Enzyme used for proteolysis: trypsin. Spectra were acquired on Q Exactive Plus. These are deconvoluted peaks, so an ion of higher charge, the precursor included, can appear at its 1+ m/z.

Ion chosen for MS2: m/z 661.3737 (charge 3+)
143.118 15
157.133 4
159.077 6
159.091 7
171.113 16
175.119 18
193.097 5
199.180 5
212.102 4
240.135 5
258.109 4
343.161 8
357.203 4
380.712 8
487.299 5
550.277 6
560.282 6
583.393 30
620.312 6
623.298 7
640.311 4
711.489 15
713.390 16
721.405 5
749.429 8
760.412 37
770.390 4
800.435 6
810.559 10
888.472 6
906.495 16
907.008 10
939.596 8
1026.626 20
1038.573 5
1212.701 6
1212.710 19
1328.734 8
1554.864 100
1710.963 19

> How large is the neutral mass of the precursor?
Subtract 1.00728 from the m/z and multiply the result by 3: 1981.099 Da.

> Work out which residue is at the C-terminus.
That is arginine (R).

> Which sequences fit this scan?
VATGVGGLDWSEVKPLVVR [secure]

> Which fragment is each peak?
175.119 (y1), 583.393 (y5), 711.489 (y6), 810.559 (y7), 939.596 (y8), 1026.626 (y9), 1212.710 (y10), 749.429 (y13++), 1554.864 (y14), 1710.963 (y16), 906.495 (y17++), 171.113 (b2), 770.390 (b9), 143.118 (a2), 159.077 (int TG), 343.161 (int GGLD), 159.091 (Imm-W), 907.008 (y17++ isotope)